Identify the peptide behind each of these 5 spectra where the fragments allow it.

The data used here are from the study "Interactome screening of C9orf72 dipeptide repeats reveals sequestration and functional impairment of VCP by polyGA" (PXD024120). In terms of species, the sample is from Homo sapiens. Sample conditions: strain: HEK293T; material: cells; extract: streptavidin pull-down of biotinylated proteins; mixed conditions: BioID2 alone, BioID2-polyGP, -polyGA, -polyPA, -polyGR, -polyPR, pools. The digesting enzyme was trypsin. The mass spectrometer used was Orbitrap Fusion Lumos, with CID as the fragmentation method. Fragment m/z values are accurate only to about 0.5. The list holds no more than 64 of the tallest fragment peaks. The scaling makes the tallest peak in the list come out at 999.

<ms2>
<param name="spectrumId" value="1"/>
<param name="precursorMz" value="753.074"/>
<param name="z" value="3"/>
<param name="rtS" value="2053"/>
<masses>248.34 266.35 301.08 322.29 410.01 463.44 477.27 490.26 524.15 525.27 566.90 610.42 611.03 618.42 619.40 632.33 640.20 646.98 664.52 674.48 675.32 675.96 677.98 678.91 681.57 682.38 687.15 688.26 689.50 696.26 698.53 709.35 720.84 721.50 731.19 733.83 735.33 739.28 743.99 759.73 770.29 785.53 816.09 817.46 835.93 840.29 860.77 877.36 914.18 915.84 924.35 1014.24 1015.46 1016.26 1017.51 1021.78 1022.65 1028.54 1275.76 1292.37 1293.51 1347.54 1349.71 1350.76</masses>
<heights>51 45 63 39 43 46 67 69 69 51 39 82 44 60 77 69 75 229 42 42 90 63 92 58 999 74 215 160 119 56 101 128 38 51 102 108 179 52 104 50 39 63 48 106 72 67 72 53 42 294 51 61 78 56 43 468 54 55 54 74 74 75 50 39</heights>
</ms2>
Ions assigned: 463.44 [y2 +SK[TMT6plex]]; 566.90 [y6^2]; 610.42 [y7^2 +S]; 709.35 [y9^2 +PT]; 817.46 [y11^2 +DT]; 915.84 [y13^2 +PV]; 1021.78 [y15^2 +PD]; 681.57 [y15^3]; 739.28 [b7]; 840.29 [b8 +T]; 785.53 [b13^2]
Peptide call: SQPDPVDTPTSSK[TMT6plex]PQSK[TMT6plex]
Estimated confidence: 0.99
Other contenders: none close
Order not fixed by the main ion series: S1-Q2, P3-D4, P5-V6, P9-T10, S12-K13, P14-Q15, S16-K17

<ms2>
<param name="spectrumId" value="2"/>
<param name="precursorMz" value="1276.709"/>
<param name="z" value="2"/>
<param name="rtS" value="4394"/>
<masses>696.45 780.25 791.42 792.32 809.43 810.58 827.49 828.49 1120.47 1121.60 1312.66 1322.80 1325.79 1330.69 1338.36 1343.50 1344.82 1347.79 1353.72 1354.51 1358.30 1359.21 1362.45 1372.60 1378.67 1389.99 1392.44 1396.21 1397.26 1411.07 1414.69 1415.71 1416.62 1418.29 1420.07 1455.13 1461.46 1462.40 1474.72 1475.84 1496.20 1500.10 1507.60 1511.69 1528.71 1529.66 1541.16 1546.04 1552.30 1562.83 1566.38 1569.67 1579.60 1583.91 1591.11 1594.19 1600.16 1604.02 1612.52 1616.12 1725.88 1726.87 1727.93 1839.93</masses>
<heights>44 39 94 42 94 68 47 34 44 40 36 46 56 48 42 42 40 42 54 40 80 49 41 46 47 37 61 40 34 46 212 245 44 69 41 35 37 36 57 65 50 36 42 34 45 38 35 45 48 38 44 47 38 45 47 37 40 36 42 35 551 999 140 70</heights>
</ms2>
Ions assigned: 1414.69 [y10]; 1725.88 [y13 +PTI]; 827.49 [b8]; 696.45 [b7-H2O]; 809.43 [b8-H2O]
Peptide call: LGEIVTTIPTIGFNVETVEYK[TMT6plex]
Estimated confidence: 0.55
Other contenders: none close

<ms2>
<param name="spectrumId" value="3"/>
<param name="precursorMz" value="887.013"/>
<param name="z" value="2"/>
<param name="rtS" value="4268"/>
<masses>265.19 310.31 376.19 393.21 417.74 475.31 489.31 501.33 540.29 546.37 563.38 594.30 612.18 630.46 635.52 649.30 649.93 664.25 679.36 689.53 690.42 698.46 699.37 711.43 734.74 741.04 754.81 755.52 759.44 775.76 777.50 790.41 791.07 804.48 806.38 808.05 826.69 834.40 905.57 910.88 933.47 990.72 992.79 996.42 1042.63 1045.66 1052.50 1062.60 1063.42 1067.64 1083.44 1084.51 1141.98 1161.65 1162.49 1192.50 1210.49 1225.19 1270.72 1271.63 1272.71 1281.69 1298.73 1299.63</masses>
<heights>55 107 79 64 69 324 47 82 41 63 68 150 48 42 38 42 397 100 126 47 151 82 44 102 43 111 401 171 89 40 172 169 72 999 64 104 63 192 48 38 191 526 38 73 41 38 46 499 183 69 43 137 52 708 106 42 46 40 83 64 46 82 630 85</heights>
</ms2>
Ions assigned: 265.19 [y2 +VF]; 475.31 [y4 +PL]; 711.43 [y6 +VH]; 996.42 [y9 +GVE]; 1281.69 [y12 +ATL]; 393.21 [b1 +[TMT6plex]-Y]; 563.38 [b3 +VA]; 664.25 [b4 +T]; 777.50 [b5 +L]; 834.40 [b6 +G]; 933.47 [b7 +V]; 1062.60 [b8 +E]; 1161.65 [b9 +V]; 1298.73 [b10 +H]; 649.93 [b10^2]; 698.46 [b11^2 +P]; 754.81 [b12^2 +L]; 804.48 [b13^2 +V]; 594.30 [y5-H2O]; 759.44 [b5-H2O]; 905.57 [a7]; 1270.72 [a10]; 1063.42 [b8+i]; 1162.49 [b9+i]; 1299.63 [b10+i]
Peptide call: [TMT6plex]-YVATLGVEVHPLVF
Estimated confidence: 0.99
Other contenders: none close
Order not fixed by the main ion series: none

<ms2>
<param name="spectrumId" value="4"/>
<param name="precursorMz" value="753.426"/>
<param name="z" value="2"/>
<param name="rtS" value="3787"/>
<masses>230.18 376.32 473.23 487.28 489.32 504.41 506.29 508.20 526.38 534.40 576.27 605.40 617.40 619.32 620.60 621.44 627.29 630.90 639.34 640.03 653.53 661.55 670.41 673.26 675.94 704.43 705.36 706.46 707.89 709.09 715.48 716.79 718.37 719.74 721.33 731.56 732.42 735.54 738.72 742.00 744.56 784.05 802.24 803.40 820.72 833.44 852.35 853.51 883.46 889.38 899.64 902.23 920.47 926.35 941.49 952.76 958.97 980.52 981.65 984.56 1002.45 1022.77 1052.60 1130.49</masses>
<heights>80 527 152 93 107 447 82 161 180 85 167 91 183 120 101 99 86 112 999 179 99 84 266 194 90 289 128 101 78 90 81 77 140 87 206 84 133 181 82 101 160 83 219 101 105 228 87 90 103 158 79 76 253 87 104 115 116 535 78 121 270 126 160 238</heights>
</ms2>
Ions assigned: 376.32 [y1 +K[TMT6plex]]; 504.41 [y2 +Q]; 617.40 [y3 +L]; 704.43 [y4 +S]; 833.44 [y5 +E]; 980.52 [y6 +F]; 639.34 [y9^2 +PSI]; 526.38 [b5]; 673.26 [b6 +F]; 889.38 [b8 +ES]; 1002.45 [b9 +L]; 1130.49 [b10 +Q]; 487.28 [y2-NH3]; 508.20 [b5-H2O]; 984.56 [b9-H2O]; 744.56 [precursor-H2O^2]; 705.36 [y4+i]; 981.65 [y6+i]
Peptide call: LDPSIFESLQK[TMT6plex]
Estimated confidence: 0.99
Other contenders: none close
Order not fixed by the main ion series: L1-D2, P3-I5

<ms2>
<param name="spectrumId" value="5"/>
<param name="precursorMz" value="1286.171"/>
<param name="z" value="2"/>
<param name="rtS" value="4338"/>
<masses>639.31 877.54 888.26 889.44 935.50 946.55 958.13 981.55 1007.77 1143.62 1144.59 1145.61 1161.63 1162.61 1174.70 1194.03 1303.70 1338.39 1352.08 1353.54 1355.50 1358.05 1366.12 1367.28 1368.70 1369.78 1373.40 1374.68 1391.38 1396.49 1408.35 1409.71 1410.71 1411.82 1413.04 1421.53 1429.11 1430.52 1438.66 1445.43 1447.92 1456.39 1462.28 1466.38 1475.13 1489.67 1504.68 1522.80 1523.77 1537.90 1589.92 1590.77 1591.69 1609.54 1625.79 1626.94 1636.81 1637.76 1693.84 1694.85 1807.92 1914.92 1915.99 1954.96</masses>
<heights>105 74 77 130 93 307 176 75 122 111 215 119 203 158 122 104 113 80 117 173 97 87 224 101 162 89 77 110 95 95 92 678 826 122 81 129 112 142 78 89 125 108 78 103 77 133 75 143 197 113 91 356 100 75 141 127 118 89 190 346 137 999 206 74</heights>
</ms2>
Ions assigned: 889.44 [y6]; 946.55 [y7 +G]; 1174.70 [y9 +DI]; 1303.70 [y10 +E]; 1489.67 [y11 +W]; 1590.77 [y12 +T]; 1914.92 [y15 +PQV]; 958.13 [y15^2]; 1007.77 [y16^2 +V]; 981.55 [b9]; 1625.79 [b14]; 639.31 [b6-H2O]; 1591.69 [y12+i]; 1626.94 [b14+i]; 1915.99 [y15+i]
Peptide call: ETVVEVPQVTWEDIGGLEDVK[TMT6plex]
Estimated confidence: 0.85
Other contenders: none close
Order not fixed by the main ion series: E1-E5, P7-V9, D13-I14, G16-K21